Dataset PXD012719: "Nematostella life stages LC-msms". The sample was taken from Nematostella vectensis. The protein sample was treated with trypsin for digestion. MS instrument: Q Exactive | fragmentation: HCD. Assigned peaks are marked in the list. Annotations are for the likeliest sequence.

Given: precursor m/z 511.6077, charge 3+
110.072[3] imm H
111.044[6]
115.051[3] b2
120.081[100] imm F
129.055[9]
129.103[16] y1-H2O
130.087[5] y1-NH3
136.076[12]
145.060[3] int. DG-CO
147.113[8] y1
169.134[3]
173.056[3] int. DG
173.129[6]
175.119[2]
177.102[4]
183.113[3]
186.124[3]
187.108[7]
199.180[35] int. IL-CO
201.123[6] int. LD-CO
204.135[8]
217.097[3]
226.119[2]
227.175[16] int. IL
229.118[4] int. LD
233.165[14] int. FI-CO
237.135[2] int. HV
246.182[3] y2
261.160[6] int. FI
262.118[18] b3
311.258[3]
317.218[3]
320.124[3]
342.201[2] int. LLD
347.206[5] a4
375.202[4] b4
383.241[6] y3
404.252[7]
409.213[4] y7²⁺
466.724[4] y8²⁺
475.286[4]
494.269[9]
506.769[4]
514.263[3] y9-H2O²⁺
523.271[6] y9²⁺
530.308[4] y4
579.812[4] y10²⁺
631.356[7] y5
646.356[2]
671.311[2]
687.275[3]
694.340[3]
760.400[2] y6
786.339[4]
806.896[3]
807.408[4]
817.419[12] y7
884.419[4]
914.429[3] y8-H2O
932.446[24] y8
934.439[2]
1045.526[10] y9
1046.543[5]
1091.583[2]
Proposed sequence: GGFILLDGETFHVK
Chance of being right: 99%
PTMs: none | Molecular formula: C72H109N17O20 | Precursor mass error: -1.4 ppm | Explained intensity: 72% | Cleavages seen: 12 of 13 | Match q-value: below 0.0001 | Neutral mass: 1531.801 Da | Stretches of unproven order: none